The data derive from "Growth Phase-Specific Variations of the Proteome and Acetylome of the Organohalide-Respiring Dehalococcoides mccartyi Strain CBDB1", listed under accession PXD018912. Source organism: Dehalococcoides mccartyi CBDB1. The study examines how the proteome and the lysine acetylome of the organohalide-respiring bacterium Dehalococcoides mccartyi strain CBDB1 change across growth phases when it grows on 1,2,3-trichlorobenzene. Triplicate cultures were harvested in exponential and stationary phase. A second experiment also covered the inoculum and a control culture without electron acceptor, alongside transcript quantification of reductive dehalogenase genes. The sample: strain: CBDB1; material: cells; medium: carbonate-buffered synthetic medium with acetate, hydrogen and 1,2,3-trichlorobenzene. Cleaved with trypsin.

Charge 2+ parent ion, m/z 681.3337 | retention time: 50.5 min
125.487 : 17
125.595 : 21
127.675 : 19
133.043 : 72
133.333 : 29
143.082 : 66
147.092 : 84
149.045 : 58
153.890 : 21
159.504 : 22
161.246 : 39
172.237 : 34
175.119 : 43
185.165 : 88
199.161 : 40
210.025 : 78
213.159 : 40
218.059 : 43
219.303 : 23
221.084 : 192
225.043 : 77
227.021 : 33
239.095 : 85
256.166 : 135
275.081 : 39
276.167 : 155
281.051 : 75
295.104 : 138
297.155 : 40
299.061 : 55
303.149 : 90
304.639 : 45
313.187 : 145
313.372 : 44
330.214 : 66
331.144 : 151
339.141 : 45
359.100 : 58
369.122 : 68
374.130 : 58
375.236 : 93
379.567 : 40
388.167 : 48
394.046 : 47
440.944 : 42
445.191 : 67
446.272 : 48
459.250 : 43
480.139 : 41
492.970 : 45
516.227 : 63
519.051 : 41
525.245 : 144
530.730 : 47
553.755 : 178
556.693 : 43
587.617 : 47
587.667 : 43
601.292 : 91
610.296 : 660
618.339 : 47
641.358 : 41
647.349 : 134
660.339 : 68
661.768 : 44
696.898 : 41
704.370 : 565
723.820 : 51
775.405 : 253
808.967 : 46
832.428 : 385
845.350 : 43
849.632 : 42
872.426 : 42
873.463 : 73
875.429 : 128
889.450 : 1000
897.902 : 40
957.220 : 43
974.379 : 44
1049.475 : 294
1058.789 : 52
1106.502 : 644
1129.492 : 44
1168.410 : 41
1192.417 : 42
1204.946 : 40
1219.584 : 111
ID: (+43.01)-VIGC(+57.02)GGAGSNAVTR (favoured)
Neutral mass: 1360.653 Da
Peak assignments:
y10	889.450
y13++	610.296
y12	1106.502
y7	704.370
y9	832.428
y11	1049.475
y8	775.405
y12++	553.755
y2	276.167
internal IGC(+57.02)	331.144
b3	313.187
y11++	525.245
b2	256.166
y6	647.349
y13	1219.584
y3	375.236
y13-H2O++	601.292
C(cam) immonium	133.043
b1	143.082
internal IGC(+57.02)G	388.167
y4	446.272
y1	175.119
internal GC(+57.02)	218.059
y10-NH3	872.426
internal GC(+57.02)G	275.081